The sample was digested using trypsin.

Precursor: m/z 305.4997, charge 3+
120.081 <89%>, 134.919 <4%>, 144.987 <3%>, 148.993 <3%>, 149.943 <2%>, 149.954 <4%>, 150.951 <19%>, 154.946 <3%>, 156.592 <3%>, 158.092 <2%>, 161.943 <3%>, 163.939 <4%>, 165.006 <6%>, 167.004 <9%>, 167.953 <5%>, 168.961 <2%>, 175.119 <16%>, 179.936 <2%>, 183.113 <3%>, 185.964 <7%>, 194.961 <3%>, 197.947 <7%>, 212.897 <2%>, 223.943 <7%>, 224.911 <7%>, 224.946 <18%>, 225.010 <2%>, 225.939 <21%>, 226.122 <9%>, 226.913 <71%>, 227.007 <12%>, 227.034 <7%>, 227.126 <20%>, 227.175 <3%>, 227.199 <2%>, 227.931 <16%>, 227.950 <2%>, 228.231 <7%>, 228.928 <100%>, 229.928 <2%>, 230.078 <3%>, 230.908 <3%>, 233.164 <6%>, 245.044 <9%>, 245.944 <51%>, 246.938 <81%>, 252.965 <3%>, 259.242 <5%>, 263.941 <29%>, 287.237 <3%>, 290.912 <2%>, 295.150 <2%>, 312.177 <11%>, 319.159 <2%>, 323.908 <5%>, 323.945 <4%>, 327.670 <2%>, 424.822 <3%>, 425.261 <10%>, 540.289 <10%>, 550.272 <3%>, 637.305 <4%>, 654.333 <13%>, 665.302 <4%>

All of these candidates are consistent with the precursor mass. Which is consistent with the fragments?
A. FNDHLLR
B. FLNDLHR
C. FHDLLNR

The answer is FLNDLHR, option B. The matched b and y ions number 1 for A, 7 for B and 1 for C.

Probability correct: 0.99
Ion assignments:
* 120.08 = imm F
* 156.59 = y(2)++
* 158.09 = y(1)-NH3
* 175.12 = y(1)
* 233.16 = a(2)
* 295.15 = y(2)-NH3
* 312.18 = y(2)
* 319.16 = y(5)-NH3++
* 327.67 = y(5)++
* 425.26 = y(3)
* 540.29 = y(4)
* 637.31 = y(5)-NH3
* 654.33 = y(5)